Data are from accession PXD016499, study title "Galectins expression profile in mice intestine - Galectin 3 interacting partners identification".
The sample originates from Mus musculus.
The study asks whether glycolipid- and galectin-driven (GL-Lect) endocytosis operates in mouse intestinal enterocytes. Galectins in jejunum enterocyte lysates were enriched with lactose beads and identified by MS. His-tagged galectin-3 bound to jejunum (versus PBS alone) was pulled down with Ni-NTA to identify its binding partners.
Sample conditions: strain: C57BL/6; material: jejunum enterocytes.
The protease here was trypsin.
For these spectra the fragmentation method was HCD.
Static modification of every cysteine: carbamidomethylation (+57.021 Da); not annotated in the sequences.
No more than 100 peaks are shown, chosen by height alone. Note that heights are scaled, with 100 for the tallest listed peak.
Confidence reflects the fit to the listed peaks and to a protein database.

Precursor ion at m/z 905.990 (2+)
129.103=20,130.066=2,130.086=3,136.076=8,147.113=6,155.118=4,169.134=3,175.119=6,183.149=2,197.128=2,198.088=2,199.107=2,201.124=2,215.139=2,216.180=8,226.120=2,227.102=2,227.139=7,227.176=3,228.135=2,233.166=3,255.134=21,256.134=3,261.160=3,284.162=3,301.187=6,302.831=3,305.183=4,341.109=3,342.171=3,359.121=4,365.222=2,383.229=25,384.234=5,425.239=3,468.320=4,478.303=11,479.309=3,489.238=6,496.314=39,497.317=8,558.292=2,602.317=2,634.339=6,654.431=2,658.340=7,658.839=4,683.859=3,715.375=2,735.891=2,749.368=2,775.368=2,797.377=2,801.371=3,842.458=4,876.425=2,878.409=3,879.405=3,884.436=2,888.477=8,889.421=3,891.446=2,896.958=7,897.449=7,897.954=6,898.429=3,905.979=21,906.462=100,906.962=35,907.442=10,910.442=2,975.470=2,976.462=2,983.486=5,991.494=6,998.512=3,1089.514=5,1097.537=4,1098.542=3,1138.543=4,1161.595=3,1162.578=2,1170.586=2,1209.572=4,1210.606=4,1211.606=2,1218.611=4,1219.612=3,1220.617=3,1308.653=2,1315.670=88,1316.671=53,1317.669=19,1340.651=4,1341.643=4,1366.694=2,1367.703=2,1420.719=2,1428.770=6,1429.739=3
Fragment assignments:
y1: 175.119
y5: 634.339
y6: 749.368
y7: 878.409
y8: 991.494
y10: 1161.595
y11: 1218.611
y12: 1315.670
y12^2+: 658.340
y13: 1428.770
b2: 255.134
b3: 383.229
b4: 496.314
b3-H2O: 365.222
b4-H2O: 478.303
a2: 227.139
a4: 468.320
int II: 227.176
int GGI: 228.135
b3 M+1: 384.234
b4-H2O M+1: 479.309
b4 M+1: 497.317
y12^2+ M+1: 658.839
y7 M+1: 879.405
y11 M+1: 1219.612
y11 M+2: 1220.617
y12 M+1: 1316.671
y12 M+2: 1317.669
Candidate peptides:
- [+26.0157]-VEKIPGGIIEDSCVLR, probability 85%
- something else, probability 15%
Explained intensity: 46%
Bond coverage: 10 of 15
Protein: T-complex protein 1 subunit gamma (Cct3, P80318)
Location: 201-216
Observed mass: 1809.965 Da
Order not shown by the fragments: V1-E2, G7-I8, S12-L15